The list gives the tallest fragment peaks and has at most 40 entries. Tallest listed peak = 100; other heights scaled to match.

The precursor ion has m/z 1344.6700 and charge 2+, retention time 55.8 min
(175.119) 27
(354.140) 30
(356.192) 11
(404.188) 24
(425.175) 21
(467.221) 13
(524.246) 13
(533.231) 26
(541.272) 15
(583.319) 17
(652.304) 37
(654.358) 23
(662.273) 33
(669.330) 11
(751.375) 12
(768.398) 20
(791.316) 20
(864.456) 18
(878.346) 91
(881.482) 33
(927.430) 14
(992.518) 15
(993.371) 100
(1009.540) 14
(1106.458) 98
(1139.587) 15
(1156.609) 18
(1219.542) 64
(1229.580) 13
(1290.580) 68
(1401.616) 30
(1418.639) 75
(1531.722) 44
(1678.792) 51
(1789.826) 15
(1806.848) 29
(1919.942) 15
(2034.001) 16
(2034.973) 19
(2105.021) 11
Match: LVQGGGAANLQFIQALLDSEEENDR isolated at M+1
Posterior probability: 90%
Modified residues: none
Theoretical neutral mass: 2686.3198 Da
Share of listed intensity explained: 84%
From protein: DDB1- and CUL4-associated factor 11 (DCAF11, Q8TEB1)
Residues whose order the peaks leave open: L1-A7, N23-D24
Peak assignments:
175.119: y1+ +R
404.188: y3+ +ND
533.231: y4+ +E
662.273: y5+ +E
791.316: y6+ +E
878.346: y7+ +S
993.371: y8+ +D
1106.458: y9+ +L
1219.542: y10+ +L
1290.580: y11+ +A
1418.639: y12+ +Q
1531.722: y13+ +I
1678.792: y14+ +F
1806.848: y15+ +Q
1919.942: y16+ +L
2105.021: y18+ +AN
583.319: b7+
654.358: b8+ +A
768.398: b9+ +N
881.482: b10+ +L
1009.540: b11+ +Q
1156.609: b12+ +F
1401.616: y12-NH3+
1789.826: y15-NH3+
1229.580: y23-NH3++
751.375: b9-NH3+
864.456: b10-NH3+
992.518: b11-NH3+
1139.587: b12-NH3+
356.192: int. NLQ

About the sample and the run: The analysed material came from Homo sapiens. Enzyme used for proteolysis: trypsin. Peptides were fragmented with HCD.